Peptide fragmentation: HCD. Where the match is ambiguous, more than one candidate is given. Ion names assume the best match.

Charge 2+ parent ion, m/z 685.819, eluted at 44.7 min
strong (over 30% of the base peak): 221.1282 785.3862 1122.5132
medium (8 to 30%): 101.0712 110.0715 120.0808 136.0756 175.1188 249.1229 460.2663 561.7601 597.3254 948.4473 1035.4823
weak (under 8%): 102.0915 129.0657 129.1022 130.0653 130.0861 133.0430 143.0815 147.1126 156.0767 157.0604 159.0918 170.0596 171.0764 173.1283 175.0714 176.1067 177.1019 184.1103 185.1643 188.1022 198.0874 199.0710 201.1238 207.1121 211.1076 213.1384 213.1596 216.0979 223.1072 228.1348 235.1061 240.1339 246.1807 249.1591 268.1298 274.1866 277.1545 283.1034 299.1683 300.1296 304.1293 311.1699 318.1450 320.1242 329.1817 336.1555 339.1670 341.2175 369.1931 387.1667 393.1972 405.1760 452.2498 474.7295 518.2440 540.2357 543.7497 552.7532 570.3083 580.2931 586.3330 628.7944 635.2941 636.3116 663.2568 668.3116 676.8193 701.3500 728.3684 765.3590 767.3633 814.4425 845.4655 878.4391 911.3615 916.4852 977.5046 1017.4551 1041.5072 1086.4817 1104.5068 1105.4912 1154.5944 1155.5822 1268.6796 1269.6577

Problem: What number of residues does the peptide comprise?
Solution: 11 amino acid residues.

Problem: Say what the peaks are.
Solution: {"175.1188": "y1 +R", "274.1866": "y2 +V", "460.2663": "y3 +W", "597.3254": "y4 +H", "728.3684": "y5 +M", "785.3862": "y6 +G", "393.1972": "y6²⁺", "948.4473": "y7 +Y", "474.7295": "y7²⁺", "1035.4823": "y8 +S", "518.2440": "y8²⁺", "1122.5132": "y9 +S", "561.7601": "y9²⁺", "635.2941": "y10²⁺ +F", "249.1229": "b2 +TF", "336.1555": "b3 +S", "911.3615": "b8", "580.2931": "y4-NH3", "1104.5068": "y9-H2O", "1105.4912": "y9-NH3", "552.7532": "y9-H2O²⁺", "318.1450": "b3-H2O", "405.1760": "b4-H2O", "221.1282": "a2", "676.8193": "precursor-H2O²⁺", "157.0604": "int. SS-H2O", "175.0714": "int. SS", "207.1121": "int. FS-CO", "235.1061": "int. FS", "110.0715": "imm(H)", "120.0808": "imm(F)", "136.0756": "imm(Y)", "159.0918": "imm(W)"}

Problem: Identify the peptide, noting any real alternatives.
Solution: TFSSYGMHWVR
Confidence: 0.99

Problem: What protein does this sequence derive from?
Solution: Immunoglobulin heavy variable 3-30-5 (IGHV3-30-5, P0DP03), residues 47 to 57 (other genes whose proteins hold it: 2).